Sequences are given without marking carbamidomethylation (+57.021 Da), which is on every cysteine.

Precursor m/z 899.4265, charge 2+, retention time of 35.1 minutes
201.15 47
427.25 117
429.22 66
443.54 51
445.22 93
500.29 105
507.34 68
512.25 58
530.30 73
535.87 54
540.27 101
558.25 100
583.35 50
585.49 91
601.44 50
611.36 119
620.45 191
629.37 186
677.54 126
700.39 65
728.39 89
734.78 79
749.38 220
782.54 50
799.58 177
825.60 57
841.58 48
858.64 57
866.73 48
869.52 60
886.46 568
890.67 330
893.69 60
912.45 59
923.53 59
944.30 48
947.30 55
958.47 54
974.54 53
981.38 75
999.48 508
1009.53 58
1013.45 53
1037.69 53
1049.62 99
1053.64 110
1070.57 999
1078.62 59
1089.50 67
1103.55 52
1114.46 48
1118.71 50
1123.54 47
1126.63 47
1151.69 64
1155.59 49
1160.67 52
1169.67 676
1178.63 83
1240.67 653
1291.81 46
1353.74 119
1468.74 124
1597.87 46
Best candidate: EAEDLAVALHEICGDR, high
Modifications: only the fixed ones; Formula: C74H120N22O28S; Backbone bonds with an ion: 11 of 15; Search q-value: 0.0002; Precursor neutral mass: 1796.838 Da
Fragment matches: 201.15 [b2]; 427.25 [b4-18]; 445.22 [b4]; 500.29 [y8^2]; 507.34 [y4]; 530.30 [a5]; 535.87 [y9^2]; 540.27 [b5-18]; 558.25 [b5]; 585.49 [y10^2]; 601.44 [a6]; 611.36 [b6-18]; 620.45 [y5]; 629.37 [b6]; 677.54 [y12^2]; 700.39 [a7]; 728.39 [b7]; 749.38 [y6]; 799.58 [y14^2 or b8]; 869.52 [y7-17]; 886.46 [y7]; 890.67 [parent-18^2]; 912.45 [b9]; 999.48 [y8]; 1049.62 [b10]; 1053.64 [y9-17]; 1070.57 [y9]; 1151.69 [y10-18]; 1160.67 [b11-18]; 1169.67 [y10]; 1178.63 [b11]; 1240.67 [y11]; 1291.81 [b12]; 1353.74 [y12]; 1468.74 [y13]; 1597.87 [y14]

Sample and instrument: The sample: run type: fraction series; organism: Candidatus Nanohaloarchaeum antarcticus with Halorubrum lacusprofundi (enrichment co-culture); material: cells (whole cell protein extract); extract: SDS-PAGE gel slice, in-gel trypsin digest; fraction: gel slice 52-95 kDa. The proteins underwent trypsin digestion. The mass spectrometer used for acquisition was Orbitrap Fusion Lumos. Low-resolution MS/MS; allow 0.5 m/z on fragment masses.